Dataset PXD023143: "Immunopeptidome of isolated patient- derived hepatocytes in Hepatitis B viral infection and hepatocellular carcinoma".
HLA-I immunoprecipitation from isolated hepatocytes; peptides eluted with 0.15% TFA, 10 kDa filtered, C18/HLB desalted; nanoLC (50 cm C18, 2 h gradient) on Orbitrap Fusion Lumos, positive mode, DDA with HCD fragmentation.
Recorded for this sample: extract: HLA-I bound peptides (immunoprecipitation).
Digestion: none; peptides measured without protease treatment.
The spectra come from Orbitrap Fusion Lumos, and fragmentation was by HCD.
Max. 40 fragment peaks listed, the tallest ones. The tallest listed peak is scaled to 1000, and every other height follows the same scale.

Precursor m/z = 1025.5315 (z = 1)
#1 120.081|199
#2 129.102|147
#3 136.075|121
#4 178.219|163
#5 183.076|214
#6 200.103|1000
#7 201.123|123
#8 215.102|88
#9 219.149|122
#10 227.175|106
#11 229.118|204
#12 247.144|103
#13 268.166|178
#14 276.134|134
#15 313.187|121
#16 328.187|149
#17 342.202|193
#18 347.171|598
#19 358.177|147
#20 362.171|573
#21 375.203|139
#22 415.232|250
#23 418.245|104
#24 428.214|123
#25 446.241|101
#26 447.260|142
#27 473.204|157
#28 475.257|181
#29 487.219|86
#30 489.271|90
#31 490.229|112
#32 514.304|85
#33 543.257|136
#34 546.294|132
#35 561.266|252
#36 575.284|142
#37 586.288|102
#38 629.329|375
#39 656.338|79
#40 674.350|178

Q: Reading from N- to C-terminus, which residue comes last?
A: Y = tyrosine.

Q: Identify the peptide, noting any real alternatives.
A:
1. AQFVDLLGY, probability 0.99

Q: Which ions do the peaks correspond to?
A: Imm-F at 120.081, Imm-Y at 136.075, b2 at 200.103, internal VDL at 328.187, internal DLL at 342.202, b3 at 347.171, internal FVD at 362.171, internal QFV at 375.203, a4 at 418.245, b4 at 446.241, y4-18 at 447.260, internal FVDL at 475.257, internal QFVD at 490.229, b5-18 at 543.257, b5 at 561.266, b6-18 at 656.338, b6 at 674.350

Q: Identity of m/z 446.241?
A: Peak at m/z 446.241, assigned b4: the first 4 residues (AQFV), charge 1+.